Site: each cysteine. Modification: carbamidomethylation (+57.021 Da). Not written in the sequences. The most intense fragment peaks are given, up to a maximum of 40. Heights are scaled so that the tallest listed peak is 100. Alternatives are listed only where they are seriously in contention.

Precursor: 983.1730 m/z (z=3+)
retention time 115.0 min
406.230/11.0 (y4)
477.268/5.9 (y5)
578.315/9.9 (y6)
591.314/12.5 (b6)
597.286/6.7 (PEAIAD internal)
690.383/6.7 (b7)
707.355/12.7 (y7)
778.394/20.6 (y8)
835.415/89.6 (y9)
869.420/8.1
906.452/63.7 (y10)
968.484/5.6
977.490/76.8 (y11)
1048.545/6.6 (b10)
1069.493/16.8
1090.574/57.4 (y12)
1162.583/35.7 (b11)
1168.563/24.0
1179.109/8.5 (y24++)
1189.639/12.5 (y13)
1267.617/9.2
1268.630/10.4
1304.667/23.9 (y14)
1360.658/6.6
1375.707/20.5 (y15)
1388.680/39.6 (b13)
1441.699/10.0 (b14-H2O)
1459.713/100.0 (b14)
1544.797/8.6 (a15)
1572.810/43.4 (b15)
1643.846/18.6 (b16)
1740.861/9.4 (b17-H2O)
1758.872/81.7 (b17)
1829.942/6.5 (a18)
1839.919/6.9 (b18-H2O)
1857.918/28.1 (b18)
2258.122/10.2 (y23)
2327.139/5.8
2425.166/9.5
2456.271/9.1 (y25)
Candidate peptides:
1. AGYSLVVSDRNPEAIADVIAAGAETASTAK (confidence 99%)
Monoisotopic mass: 2946.4934 Da | Error: +1.3 ppm | Backbone bonds with an ion: 19 of 29 | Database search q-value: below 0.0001 | Residues the ladder does not order: A1-L5, S8-R10, P12-E13, S27-K30

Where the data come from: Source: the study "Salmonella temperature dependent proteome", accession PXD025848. Material from Salmonella enterica subsp. enterica serovar Typhimurium str. 14028S was analysed. Recorded for this sample: strain: 14028s (NCTC 12023); genotype: wild type; material: whole cell lysate; treatment: growth temperature 20 °C; medium: LB medium. The digestion used trypsin. Tandem mass spectra were obtained on Q Exactive.